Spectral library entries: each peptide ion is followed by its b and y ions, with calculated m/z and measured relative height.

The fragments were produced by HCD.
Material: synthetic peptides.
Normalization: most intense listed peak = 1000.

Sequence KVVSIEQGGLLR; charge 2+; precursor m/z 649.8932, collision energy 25
175.119 / 111 "y1"
228.171 / 214 "b2"
327.239 / 221 "b3"
414.271 / 71 "b4"
458.309 / 34 "y4"
515.330 / 140 "y5"
527.355 / 152 "b5"
536.311 / 67 "y10^2"
585.846 / 28 "y11^2"
643.389 / 241 "y6"
656.398 / 85 "b6"
772.431 / 457 "y7"
784.456 / 44 "b7"
885.515 / 192 "y8"
898.499 / 15 "b9"
972.547 / 585 "y9"
1071.616 / 1000 "y10"
1124.667 / 55 "b11"
1170.684 / 320 "y11"

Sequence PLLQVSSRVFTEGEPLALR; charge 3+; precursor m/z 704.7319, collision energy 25
175.119 / 93 "y1"
211.144 / 784 "b2"
285.192 / 144 "y5^2"
324.228 / 296 "b3"
359.240 / 44 "y3"
441.264 / 65 "b8^2"
452.287 / 192 "b4"
490.798 / 150 "b9^2"
551.355 / 150 "b5"
564.332 / 164 "b10^2"
569.377 / 329 "y5"
614.856 / 77 "b11^2"
679.377 / 167 "b12^2"
694.388 / 366 "y12^2"
737.904 / 129 "y13^2"
755.441 / 255 "y7"
772.409 / 301 "b14^2"
781.420 / 560 "y14^2"
830.954 / 625 "y15^2"
884.484 / 114 "y8"
894.984 / 867 "y16^2"
951.526 / 1000 "y17^2"
985.531 / 212 "y9"
1008.068 / 300 "y18^2"

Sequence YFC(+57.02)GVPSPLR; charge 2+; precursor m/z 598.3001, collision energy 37
175.119 / 106 "y1"
285.174 / 20 "y5^2"
288.203 / 9 "y2"
311.139 / 95 "b2"
385.256 / 59 "y3"
443.234 / 2 "y8^2"
471.170 / 35 "b3"
472.288 / 40 "y4"
528.191 / 21 "b4"
569.341 / 1000 "y5"
668.409 / 61 "y6"
725.430 / 338 "y7"
885.461 / 470 "y8"
1032.530 / 39 "y9"

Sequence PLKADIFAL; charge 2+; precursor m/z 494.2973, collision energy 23
132.102 / 406 "y1"
203.139 / 717 "y2"
211.144 / 93 "b2"
263.155 / 7 "b5^2"
319.697 / 9 "b6^2"
339.239 / 69 "b3"
350.207 / 108 "y3"
393.231 / 260 "b7^2"
410.276 / 30 "b4"
428.750 / 1000 "b8^2"
463.292 / 21 "y4"
525.303 / 86 "b5"
578.318 / 10 "y5"
638.387 / 232 "b6"
649.356 / 7 "y6"
777.451 / 192 "y7"
785.456 / 692 "b7"
856.493 / 513 "b8"
890.535 / 78 "y8"

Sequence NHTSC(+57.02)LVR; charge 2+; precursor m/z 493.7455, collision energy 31
175.119 / 241 "y1"
252.109 / 710 "b2"
274.187 / 39 "y2"
353.157 / 45 "b3"
387.271 / 39 "y3"
436.724 / 280 "y7^2"
547.302 / 114 "y4"
634.334 / 429 "y5"
713.304 / 28 "b6"
735.382 / 1000 "y6"

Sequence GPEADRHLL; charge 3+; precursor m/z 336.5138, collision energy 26
132.102 / 397 "y1"
155.081 / 355 "b2"
245.186 / 266 "y2"
269.677 / 101 "y4^2"
284.124 / 44 "b3"
327.190 / 41 "y5^2"
362.709 / 366 "y6^2"
382.178 / 239 "b7^2"
382.245 / 38 "y3"
427.230 / 1000 "y7^2"
438.720 / 29 "b8^2"
475.756 / 334 "y8^2"
538.346 / 80 "y4"
626.289 / 78 "b6"
653.373 / 214 "y5"
724.410 / 289 "y6"
763.348 / 157 "b7"
853.453 / 164 "y7"

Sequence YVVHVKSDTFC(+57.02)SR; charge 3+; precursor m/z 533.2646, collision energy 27
175.119 / 27 "y1"
262.151 / 13 "y2"
263.139 / 289 "b2"
285.129 / 15 "y4^2"
335.652 / 10 "y5^2"
362.207 / 28 "b3"
363.719 / 14 "b6^2"
407.235 / 11 "b7^2"
422.182 / 108 "y3"
464.748 / 65 "b8^2"
499.266 / 37 "b4"
500.729 / 50 "y8^2"
515.272 / 31 "b9^2"
550.264 / 144 "y9^2"
569.250 / 103 "y4"
588.806 / 10 "b10^2"
598.335 / 40 "b5"
618.793 / 488 "y10^2"
668.327 / 1000 "y11^2"
668.821 / 600 "b11^2"
670.298 / 135 "y5"
717.862 / 178 "y12^2"
726.430 / 15 "b6"
785.325 / 33 "y6"
872.357 / 113 "y7"
928.489 / 12 "b8"
1000.452 / 83 "y8"
1099.520 / 67 "y9"

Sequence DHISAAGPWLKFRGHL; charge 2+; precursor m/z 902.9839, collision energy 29
132.102 / 110 "y1"
253.093 / 1000 "b2"
366.177 / 483 "b3"
453.209 / 188 "b4"
524.246 / 86 "b5"
595.283 / 170 "b6"
652.305 / 231 "b7"
720.399 / 174 "y13^2"
740.396 / 86 "b13^2"
757.447 / 124 "y6"
776.941 / 174 "y14^2"
837.437 / 217 "b15^2"
845.470 / 451 "y15^2"
1153.663 / 149 "y9"
1210.684 / 333 "y10"
1281.721 / 223 "y11"
1352.759 / 103 "y12"
1439.791 / 271 "y13"

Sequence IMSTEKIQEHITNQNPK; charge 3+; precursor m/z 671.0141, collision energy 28
147.113 / 25 "y1"
244.166 / 148 "y2"
245.132 / 160 "b2"
358.208 / 27 "y3"
476.254 / 59 "y8^2"
599.300 / 150 "b10^2"
655.842 / 23 "b11^2"
661.347 / 86 "y11^2"
701.358 / 205 "y6"
725.394 / 133 "y12^2"
789.915 / 69 "y13^2"
814.442 / 93 "y7"
840.439 / 143 "y14^2"
883.955 / 1000 "y15^2"
949.475 / 279 "y16^2"
951.501 / 21 "y8"
1208.602 / 25 "y10"

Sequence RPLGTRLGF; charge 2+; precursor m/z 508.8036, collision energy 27
166.086 / 494 "y1"
223.108 / 186 "y2"
254.161 / 65 "b2"
341.211 / 196 "b6^2"
397.753 / 60 "b7^2"
426.264 / 116 "b8^2"
430.753 / 181 "y8^2"
650.362 / 85 "y6"
763.446 / 122 "y7"
860.499 / 1000 "y8"